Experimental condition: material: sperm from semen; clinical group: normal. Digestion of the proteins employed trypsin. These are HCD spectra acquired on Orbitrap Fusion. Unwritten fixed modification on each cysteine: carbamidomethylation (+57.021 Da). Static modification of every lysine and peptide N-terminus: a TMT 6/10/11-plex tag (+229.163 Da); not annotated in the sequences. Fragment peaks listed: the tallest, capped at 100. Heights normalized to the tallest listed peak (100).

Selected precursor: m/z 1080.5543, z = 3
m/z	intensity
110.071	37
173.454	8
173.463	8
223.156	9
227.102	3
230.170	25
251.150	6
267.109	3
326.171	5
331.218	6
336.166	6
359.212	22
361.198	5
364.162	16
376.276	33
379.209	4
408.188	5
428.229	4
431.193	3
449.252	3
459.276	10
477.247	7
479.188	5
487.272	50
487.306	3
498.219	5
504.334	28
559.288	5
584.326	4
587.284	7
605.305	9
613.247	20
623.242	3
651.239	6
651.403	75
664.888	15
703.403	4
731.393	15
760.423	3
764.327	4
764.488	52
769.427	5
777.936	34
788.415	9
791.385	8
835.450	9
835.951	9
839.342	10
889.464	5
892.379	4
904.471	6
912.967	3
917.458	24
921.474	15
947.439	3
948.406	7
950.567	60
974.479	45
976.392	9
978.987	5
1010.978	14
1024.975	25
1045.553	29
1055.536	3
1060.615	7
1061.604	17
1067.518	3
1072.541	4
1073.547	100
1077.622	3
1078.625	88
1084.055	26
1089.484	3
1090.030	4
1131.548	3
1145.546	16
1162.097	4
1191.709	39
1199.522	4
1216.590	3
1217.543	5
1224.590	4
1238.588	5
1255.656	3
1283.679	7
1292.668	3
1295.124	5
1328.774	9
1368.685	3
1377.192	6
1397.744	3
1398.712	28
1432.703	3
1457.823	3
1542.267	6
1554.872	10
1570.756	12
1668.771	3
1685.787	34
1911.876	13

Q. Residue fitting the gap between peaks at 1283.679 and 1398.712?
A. The gap is 115.033, which matches aspartate (D), residue mass 115.027.

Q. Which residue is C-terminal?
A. Lysine, written K.

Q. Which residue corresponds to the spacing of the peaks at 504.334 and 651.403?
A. The spacing of 147.069 matches phenylalanine (F), whose residue mass is 147.068.

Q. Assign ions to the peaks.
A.
* 376.28 = y1
* 504.33 = y2
* 651.40 = y3
* 764.49 = y4
* 950.57 = y5
* 1078.63 = y6
* 1191.71 = y7
* 1328.77 = y8
* 664.89 = y8++
* 1457.82 = y9
* 1554.87 = y10
* 777.94 = y10++
* 835.45 = y11++
* 921.47 = y13++
* 978.99 = y14++
* 1084.06 = y16++
* 1162.10 = y18++
* 1377.19 = y22++
* 359.21 = b1
* 487.27 = b2
* 584.33 = b3
* 731.39 = b4
* 788.42 = b5
* 917.46 = b6
* 974.48 = b7
* 1073.55 = b8
* 1283.68 = b10
* 1398.71 = b11
* 1570.76 = b13
* 1685.79 = b14
* 1911.88 = b16
* 1024.98 = b17++
* 1145.55 = b19++
* 1238.59 = b20++
* 1295.12 = b21++
* 1432.70 = b23++
* 487.31 = y2-NH3
* 1061.60 = y6-NH3
* 769.43 = y10-NH3++
* 912.97 = y13-NH3++
* 1055.54 = b8-H2O
* 1668.77 = b14-NH3
* 331.22 = a1
* 459.28 = a2
* 703.40 = a4
* 760.42 = a5
* 889.46 = a6
* 1045.55 = a8
* 223.16 = int(HI-CO)
* 227.10 = int(PE)
* 251.15 = int(HI)
* 267.11 = int(EH)
* 326.17 = int(PLD)
* 364.16 = int(PEH)
* 379.21 = int(HIQ)
* 428.23 = int(IQW)
* 431.19 = int(PFGE)
* 477.25 = int(PEHI)
* 479.19 = int(DPEH)
* 498.22 = int(PLDGD)
* 587.28 = int(PFGEGV)
* 605.31 = int(PEHIQ)
* 613.25 = int(PLDGDD)
* 791.39 = int(PEHIQW)
* 110.07 = Imm-H
* 230.17 = cleaved tag
* 835.95 = y11++ isotope

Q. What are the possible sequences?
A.
  EQPFGEGVPLDGDDPEHIQWIFQK, 99%